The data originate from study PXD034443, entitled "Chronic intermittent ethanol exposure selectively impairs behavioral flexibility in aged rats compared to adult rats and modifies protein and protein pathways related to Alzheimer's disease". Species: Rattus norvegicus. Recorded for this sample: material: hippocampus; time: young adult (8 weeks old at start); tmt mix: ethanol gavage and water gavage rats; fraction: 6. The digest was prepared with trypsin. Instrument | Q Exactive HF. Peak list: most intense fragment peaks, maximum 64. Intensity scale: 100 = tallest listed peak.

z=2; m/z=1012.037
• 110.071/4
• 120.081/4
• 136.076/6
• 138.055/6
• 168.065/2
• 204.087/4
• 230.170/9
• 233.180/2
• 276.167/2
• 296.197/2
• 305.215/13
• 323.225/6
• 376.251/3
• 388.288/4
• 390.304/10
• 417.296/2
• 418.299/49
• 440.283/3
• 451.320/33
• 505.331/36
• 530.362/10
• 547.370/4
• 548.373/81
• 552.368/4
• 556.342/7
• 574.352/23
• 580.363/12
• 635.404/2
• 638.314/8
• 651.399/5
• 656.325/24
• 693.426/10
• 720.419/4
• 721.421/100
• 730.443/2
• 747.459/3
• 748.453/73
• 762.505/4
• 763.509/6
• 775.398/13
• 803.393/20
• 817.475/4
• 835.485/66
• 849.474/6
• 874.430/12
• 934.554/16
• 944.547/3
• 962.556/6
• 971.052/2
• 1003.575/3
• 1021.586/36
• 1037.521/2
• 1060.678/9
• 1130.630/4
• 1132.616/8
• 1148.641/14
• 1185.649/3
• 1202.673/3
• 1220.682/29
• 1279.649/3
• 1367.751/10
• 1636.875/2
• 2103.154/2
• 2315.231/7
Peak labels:
| m/z | ion |
|---|---|
| 451.320 | y1 |
| 580.363 | y2 |
| 651.399 | y3 |
| 748.453 | y4 |
| 835.485 | y5 |
| 934.554 | y6 |
| 1021.586 | y7 |
| 1220.682 | y9 |
| 1367.751 | y10 |
| 418.299 | b1 |
| 505.331 | b2 |
| 656.325 | b3 |
| 803.393 | b4 |
| 874.430 | b5 |
| 730.443 | y4-18 |
| 817.475 | y5-18 |
| 1003.575 | y7-18 |
| 1132.616 | y8-17 |
| 1202.673 | y9-18 |
| 638.314 | b3-18 |
| 390.304 | a1 |
| 775.398 | a4 |
| 120.081 | F immonium |
| 305.215 | whole tag |
Assignment: [TMTpro]-LSC[Trioxidation]FAQSVSPAEK[TMTpro], 0.90
Modified residues: a TMTpro tag on the N-terminus, trioxidation on C3 and a TMTpro tag on K13 | Molecular formula: C75[13C]14H145N17[15N]4O29S | Calculated mass: 2022.0589 Da | Explained intensity: 57% | Source protein: Fascin (Fscn1, P85845)